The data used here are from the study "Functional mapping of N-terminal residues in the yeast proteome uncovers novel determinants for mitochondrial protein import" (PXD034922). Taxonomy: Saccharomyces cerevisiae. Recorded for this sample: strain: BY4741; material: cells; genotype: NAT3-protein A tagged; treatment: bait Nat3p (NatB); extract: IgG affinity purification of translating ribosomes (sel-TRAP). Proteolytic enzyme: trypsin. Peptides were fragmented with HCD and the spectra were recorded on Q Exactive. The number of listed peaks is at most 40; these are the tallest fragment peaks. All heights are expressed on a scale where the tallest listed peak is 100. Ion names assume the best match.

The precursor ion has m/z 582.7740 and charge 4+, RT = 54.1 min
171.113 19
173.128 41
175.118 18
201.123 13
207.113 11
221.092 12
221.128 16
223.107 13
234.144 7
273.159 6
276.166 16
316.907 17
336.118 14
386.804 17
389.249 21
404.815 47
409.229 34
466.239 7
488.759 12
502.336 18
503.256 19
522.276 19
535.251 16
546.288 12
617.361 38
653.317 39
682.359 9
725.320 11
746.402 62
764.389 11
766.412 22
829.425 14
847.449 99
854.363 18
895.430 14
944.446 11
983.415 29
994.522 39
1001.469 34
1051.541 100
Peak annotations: {"173.128": "a2", "175.118": "y1", "201.123": "b2", "409.229": "y3", "535.251": "y9²⁺", "546.288": "y4", "764.389": "y6", "895.430": "y7"}
Peptide: SLSYSSTSDAFLSSMAFHPHR, 90%
Mods: none
Chemical formula: C102H150N28O33S
Intensity explained: 16%
Bonds covered: 7 of 20
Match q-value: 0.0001
Species: Saccharomyces cerevisiae
Precursor neutral mass: 2327.067 Da
Residues whose order the peaks leave open: S1-L2, S3-L12, A16-F17, P19-H20